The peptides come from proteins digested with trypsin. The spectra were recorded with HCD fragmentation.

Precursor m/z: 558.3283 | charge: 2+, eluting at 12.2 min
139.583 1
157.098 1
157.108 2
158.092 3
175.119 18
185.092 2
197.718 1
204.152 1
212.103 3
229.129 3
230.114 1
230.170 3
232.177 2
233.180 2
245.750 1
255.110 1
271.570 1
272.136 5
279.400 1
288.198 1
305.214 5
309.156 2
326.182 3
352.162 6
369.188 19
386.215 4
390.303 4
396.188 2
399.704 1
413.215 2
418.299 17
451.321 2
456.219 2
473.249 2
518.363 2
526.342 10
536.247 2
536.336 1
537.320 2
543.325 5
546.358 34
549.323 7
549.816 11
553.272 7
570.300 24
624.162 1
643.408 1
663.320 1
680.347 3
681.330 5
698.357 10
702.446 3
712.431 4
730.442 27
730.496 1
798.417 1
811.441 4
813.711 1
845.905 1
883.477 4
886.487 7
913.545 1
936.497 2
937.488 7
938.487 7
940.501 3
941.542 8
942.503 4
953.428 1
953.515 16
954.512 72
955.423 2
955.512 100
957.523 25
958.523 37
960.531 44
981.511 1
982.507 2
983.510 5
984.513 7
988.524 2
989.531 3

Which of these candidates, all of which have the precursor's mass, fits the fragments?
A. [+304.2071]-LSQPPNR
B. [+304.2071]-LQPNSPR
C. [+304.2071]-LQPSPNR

C, namely [+304.2071]-LQPSPNR.

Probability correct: 0.98
Ions assigned:
mz,ion
157.108,y(1)-H2O+
158.092,y(1)-NH3+
175.119,y(1)+
272.136,y(2)-NH3+
305.214,cleaved tag
369.188,y(3)-NH3+
386.215,y(3)+
390.303,a(1)+
396.188,internal PSPN
418.299,b(1)+
456.219,y(4)-NH3+
473.249,y(4)+
518.363,a(2)+
546.358,b(2)+
549.323,parent-H2O++
549.816,parent-NH3++
553.272,y(5)-NH3+
570.300,y(5)+
643.408,b(3)+
680.347,y(6)-H2O+
681.330,y(6)-NH3+
698.357,y(6)+
702.446,a(4)+
712.431,b(4)-H2O+
730.442,b(4)+
913.545,a(6)+
941.542,b(6)+